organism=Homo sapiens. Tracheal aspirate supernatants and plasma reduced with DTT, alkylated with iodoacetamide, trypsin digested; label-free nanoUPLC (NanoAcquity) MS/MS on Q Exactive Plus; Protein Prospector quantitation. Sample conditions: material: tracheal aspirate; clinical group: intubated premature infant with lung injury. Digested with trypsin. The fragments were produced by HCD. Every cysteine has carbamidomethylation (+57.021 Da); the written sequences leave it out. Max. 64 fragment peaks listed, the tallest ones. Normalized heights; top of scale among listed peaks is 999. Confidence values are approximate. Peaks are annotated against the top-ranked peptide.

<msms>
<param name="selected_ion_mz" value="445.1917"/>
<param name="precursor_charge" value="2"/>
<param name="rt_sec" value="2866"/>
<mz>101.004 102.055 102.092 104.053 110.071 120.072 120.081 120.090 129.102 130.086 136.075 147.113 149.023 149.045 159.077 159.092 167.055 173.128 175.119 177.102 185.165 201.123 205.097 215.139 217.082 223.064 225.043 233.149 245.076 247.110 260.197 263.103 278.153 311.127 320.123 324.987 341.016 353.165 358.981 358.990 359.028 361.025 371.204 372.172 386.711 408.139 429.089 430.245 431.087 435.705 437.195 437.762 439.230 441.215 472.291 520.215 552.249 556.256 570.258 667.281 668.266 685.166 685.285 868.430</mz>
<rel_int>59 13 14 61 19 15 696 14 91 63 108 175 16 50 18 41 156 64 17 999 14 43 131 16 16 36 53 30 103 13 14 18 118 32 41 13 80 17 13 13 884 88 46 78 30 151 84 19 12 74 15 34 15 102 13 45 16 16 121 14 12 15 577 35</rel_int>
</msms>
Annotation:
- y1, 147.113
- y2, 278.153
- y3, 441.215
- y4, 570.258
- y5, 685.285
- b2, 205.097
- b3, 320.123
- y1-H2O, 129.102
- y1-NH3, 130.086
- y4-H2O, 552.249
- y5-H2O, 667.281
- a2, 177.102
- internal DE-CO, 217.082
- internal DE, 245.076
- internal FD, 263.103
- internal DEY, 408.139
- immonium E, 102.055
- immonium M, 104.053
- immonium F, 120.081
- immonium Y, 136.075
Match: GFDEYMK, 99%
PTMs: none
Theoretical neutral mass: 888.3688 Da
Mass error: +0.1 ppm
Matched intensity: 60%
Backbone bonds with an ion: 5 of 6
Protein match: Fatty acid-binding protein 5 (FABP5, Q01469)
Order not shown by the fragments: G1-F2